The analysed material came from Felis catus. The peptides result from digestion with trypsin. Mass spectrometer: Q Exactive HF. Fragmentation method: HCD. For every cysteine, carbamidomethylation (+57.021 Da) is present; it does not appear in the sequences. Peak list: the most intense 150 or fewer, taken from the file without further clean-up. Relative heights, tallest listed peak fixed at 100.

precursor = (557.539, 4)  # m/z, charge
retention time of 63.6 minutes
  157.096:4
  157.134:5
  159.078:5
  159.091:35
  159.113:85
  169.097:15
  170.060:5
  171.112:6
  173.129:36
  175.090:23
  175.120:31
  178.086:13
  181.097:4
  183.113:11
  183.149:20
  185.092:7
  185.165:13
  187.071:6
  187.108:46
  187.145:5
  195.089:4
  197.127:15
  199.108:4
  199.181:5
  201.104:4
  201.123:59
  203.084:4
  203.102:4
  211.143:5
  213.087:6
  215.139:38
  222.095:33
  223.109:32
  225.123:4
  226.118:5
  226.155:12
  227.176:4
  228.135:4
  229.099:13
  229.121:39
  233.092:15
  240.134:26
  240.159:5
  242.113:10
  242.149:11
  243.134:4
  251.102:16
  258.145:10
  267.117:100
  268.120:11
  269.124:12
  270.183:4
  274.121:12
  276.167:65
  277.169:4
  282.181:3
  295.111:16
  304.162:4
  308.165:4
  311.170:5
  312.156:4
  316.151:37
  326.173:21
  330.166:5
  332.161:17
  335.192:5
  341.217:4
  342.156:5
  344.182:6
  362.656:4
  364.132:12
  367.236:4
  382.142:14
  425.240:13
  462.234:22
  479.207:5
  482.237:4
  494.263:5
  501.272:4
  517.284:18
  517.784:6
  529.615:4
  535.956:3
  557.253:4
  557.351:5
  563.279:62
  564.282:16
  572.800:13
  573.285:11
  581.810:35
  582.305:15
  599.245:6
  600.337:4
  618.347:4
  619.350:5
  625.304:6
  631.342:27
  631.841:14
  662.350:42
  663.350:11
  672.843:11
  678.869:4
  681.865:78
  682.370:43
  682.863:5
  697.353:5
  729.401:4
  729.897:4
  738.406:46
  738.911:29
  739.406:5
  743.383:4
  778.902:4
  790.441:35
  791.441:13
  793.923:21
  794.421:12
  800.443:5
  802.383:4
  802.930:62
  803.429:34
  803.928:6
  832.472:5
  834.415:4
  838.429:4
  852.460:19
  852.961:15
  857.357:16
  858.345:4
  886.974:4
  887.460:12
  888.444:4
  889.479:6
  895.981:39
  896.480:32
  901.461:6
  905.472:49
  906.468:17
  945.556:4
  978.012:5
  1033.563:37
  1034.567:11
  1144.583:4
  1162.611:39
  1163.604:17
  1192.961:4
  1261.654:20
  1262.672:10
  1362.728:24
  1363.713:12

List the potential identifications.
AAMYSVEITVEKDKVTGETR (99%)

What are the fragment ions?
y_1 175.120, y_2 276.167, y_4 462.234, y_5 563.279, y_6 662.350, y_7 790.441, y_8 905.472, y_9 1033.563, y_9++ 517.284, y_10 1162.611, y_10++ 581.810, y_11++ 631.342, y_12 1362.728, y_12++ 681.865, y_13++ 738.406, y_14++ 802.930, y_15++ 852.460, y_16++ 895.981, b_3 274.121, y_4-NH3++ 223.109, y_8-H2O 887.460, y_8-NH3 888.444, y_10-H2O 1144.583, y_10-H2O++ 572.800, y_10-NH3++ 573.285, y_13-H2O++ 729.401, y_13-NH3++ 729.897, y_14-H2O++ 793.923, y_16-H2O++ 886.974, internal-TG 159.078, internal-SV-CO 159.113, internal-SV-H2O 169.097, internal-TV-CO 173.129, internal-AM-CO 175.090, internal-TV-H2O 183.113, internal-GE 187.071, internal-SV 187.108, internal-IT-CO 187.145, internal-IT-H2O 197.127, internal-TV 201.123, internal-AM 203.084, internal-IT 215.139, internal-EI-H2O 225.123, internal-VE 229.121, internal-YS-H2O 233.092, internal-EK-H2O 240.134, internal-EI 243.134, internal-YS 251.102, internal-EK 258.145, internal-MY-CO 267.117, internal-MY 295.111, internal-TVE-H2O 312.156, internal-SVE 316.151, internal-EIT-H2O 326.173, internal-TVE 330.166, internal-EIT 344.182, internal-MYS-H2O 364.132, internal-MYS 382.142, internal-MY-CO 13C 268.120, y_2 13C 277.169, y_9++ 13C 517.784, y_5 13C 564.282, y_11++ 13C 631.841, y_6 13C 663.350, y_12++ 13C 682.370, y_13++ 13C 738.911, y_13++ 13C2 739.406, y_7 13C 791.441, y_14-H2O++ 13C 794.421, y_14++ 13C 803.429, y_14++ 13C2 803.928, y_15++ 13C 852.961, y_16++ 13C 896.480, y_8 13C 906.468, y_9 13C 1034.567, y_10 13C 1163.604